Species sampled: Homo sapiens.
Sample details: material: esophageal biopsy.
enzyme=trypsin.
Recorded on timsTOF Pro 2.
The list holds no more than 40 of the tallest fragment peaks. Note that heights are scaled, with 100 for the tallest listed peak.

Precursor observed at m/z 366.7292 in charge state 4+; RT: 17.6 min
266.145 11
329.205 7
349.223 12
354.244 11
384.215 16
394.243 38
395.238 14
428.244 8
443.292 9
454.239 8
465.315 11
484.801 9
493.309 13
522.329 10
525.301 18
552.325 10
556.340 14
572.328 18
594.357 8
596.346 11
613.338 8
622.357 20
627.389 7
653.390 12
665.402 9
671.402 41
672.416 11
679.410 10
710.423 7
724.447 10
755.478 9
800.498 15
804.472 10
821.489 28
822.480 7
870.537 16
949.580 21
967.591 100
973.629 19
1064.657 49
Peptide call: LSAKPPAKVEAKPK
Reliability: 90%
Runners-up: none in contention
Modifications: none
Elemental formula: C67H118N18O18
Calculated mass: 1462.8871 Da
Precursor error: +0.4 ppm
Species: Homo sapiens
Order not shown by the fragments: L1-K4, V9-E10, A11-K14
Assigned peaks: 394.243: internal AKPP, 443.292: y_4, 493.309: internal PPAKV, 525.301: internal PAKVE, 594.357: b_6, 622.357: internal PPAKVE, 653.390: y_6-H2O, 665.402: b_7, 671.402: y_6, 870.537: y_8, 949.580: y_9-H2O, 967.591: y_9, 1064.657: y_10